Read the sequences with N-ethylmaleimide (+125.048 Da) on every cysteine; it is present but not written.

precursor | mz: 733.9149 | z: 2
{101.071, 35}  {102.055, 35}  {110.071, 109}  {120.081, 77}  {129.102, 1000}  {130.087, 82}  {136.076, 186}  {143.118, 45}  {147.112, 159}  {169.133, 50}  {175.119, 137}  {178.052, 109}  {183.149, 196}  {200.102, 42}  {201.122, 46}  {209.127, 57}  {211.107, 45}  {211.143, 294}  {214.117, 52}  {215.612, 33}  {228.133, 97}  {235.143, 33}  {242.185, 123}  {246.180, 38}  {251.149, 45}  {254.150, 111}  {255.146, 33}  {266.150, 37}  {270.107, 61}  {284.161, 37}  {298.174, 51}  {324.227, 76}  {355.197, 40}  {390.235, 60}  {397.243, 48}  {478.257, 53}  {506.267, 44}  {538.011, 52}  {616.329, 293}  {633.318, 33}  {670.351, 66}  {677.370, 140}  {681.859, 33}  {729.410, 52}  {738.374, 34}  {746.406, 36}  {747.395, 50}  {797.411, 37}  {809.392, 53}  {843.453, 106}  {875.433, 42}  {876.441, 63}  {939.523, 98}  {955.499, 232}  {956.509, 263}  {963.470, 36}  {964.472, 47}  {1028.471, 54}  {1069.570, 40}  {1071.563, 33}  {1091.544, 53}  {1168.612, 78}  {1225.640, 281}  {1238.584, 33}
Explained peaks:
- 147.112: y1 +K
- 246.180: y2 +V
- 390.235: y4 +GS
- 616.329: y6 +PE
- 729.410: y7 +L
- 843.453: y8 +N
- 1071.563: y10 +DI
- 1168.612: y11 +P
- 1225.640: y12 +G
- 677.370: y13^2+ +K
- 242.185: b2 +LK
- 129.102: y1-18
- 130.087: y1-17
- 270.107: int. GPD
- 102.055: immonium E
Ranking:
1. LKGPDINLPEGSVK (99%)
Mods: none
Monoisotopic mass: 1465.8140 Da
Precursor mass error: +0.8 ppm
Explained intensity: 42%
Cleavages seen: 10 of 13
Measured neutral mass: 1465.815 Da
Residues whose order the peaks leave open: D5-I6, P9-E10, G11-S12

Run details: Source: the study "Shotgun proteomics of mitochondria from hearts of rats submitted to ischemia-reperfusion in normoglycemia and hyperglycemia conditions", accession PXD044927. The sample was prepared from Rattus norvegicus. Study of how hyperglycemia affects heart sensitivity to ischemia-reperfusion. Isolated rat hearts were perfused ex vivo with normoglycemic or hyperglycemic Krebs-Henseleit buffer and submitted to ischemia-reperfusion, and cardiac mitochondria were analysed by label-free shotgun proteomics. Conditions of this sample: material: cardiac mitochondria; treatment: ex vivo ischemia-reperfusion; medium: hyperglycemic Krebs-Henseleit buffer. Peptides were produced with trypsin as the protease. MS instrument: Q Exactive HF.